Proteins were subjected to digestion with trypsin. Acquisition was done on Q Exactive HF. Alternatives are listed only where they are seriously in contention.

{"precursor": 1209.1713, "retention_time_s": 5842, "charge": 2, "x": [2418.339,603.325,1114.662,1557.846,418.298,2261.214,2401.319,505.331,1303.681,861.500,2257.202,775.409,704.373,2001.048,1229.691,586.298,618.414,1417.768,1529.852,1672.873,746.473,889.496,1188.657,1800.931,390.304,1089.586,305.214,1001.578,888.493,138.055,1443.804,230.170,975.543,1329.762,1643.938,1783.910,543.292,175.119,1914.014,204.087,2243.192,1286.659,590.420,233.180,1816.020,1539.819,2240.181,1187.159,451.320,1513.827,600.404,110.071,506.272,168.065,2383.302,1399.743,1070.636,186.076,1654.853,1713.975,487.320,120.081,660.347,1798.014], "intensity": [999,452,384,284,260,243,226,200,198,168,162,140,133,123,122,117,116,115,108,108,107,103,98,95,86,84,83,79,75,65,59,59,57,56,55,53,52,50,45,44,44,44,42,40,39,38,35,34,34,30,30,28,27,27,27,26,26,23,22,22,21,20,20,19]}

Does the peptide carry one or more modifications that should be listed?
Yes. To report: a TMTpro tag on the N-terminus.

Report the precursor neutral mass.
From (m/z − 1.00728) × 2 we get 2416.328 Da.

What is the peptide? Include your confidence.
(+304.21)-LSIQDNNVDLILATPPFSR - very strong, 99%

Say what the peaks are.
120.081 → immonium F
175.119 → y1
305.214 → whole tag
390.304 → a1
418.298 → b1
487.320 → b2-H2O
505.331 → b2
506.272 → y4
586.298 → y5-NH3
590.420 → a3
600.404 → b3-H2O
603.325 → y5
618.414 → b3
704.373 → y6
746.473 → b4
775.409 → y7
861.500 → b5
888.493 → y8
975.543 → b6
1001.578 → y9
1089.586 → b7
1114.662 → y10
1188.657 → b8
1229.691 → y11
1286.659 → b9-NH3
1303.681 → b9
1399.743 → b10-NH3
1529.852 → b11
1539.819 → y14-NH3
1654.853 → y15-NH3
1713.975 → b13

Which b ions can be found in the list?
b1, b2, b3, b4, b5, b6, b7, b8, b9, b11 and b13.